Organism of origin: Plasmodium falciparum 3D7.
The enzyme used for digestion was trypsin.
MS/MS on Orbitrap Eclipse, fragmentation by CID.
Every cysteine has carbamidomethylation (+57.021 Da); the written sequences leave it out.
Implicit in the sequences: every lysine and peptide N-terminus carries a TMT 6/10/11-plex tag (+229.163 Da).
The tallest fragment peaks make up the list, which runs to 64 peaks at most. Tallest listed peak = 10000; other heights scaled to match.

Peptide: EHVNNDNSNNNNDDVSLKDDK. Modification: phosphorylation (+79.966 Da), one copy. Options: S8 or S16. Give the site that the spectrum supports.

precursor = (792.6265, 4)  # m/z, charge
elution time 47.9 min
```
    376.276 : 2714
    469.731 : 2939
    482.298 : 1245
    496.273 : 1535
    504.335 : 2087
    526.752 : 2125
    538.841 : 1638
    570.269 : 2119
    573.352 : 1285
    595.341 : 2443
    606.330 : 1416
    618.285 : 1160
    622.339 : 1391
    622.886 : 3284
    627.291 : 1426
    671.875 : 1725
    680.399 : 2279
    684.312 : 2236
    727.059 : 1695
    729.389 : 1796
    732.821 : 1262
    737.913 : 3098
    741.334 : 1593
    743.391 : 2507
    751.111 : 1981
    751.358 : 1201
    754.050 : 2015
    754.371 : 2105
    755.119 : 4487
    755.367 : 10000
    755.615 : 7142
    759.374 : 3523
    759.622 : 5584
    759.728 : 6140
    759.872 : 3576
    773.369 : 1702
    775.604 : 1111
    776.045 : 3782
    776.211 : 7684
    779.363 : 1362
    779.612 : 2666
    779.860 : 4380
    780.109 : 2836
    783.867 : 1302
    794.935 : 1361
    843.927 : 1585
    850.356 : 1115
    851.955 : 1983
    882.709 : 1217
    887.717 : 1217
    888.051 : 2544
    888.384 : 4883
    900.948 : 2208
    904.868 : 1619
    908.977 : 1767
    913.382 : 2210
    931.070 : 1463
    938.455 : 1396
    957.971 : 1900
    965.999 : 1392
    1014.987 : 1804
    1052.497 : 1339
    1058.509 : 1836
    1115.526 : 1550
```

For b10²⁺ at 684.312, y11²⁺ at 900.948 and b14²⁺ at 913.382, S16 gives a match and placement on S8 gives none. site: S16 | peptide: EHVNNDNSNNNNDDVS(+79.97)LKDDK.

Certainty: confident, 99%
Fragment assignments:
m/z 376.276: y1
m/z 469.731: b6²⁺
m/z 482.298: y4²⁺
m/z 496.273: b2
m/z 526.752: b7²⁺
m/z 538.841: y5²⁺
m/z 570.269: b8²⁺
m/z 573.352: y6-H3PO4²⁺
m/z 595.341: b3
m/z 606.330: y3
m/z 618.285: b9-H2O²⁺
m/z 622.339: y6²⁺
m/z 622.886: y7-H3PO4²⁺
m/z 627.291: b9²⁺
m/z 671.875: y7²⁺
m/z 680.399: y8-H3PO4²⁺
m/z 684.312: b10²⁺
m/z 729.389: y8²⁺
m/z 732.821: b11-NH3²⁺
m/z 737.913: y9-H3PO4²⁺
m/z 741.334: b11²⁺
m/z 794.935: y10-H3PO4²⁺
m/z 843.927: y10²⁺
m/z 851.955: y11-H3PO4²⁺
m/z 900.948: y11²⁺
m/z 904.868: b14-NH3²⁺
m/z 908.977: y12-H3PO4²⁺
m/z 913.382: b14²⁺
m/z 938.455: b6
m/z 957.971: y12²⁺
m/z 965.999: y13-H3PO4²⁺
m/z 1014.987: y13²⁺
m/z 1052.497: b7
m/z 1058.509: y14²⁺
m/z 1115.526: y15²⁺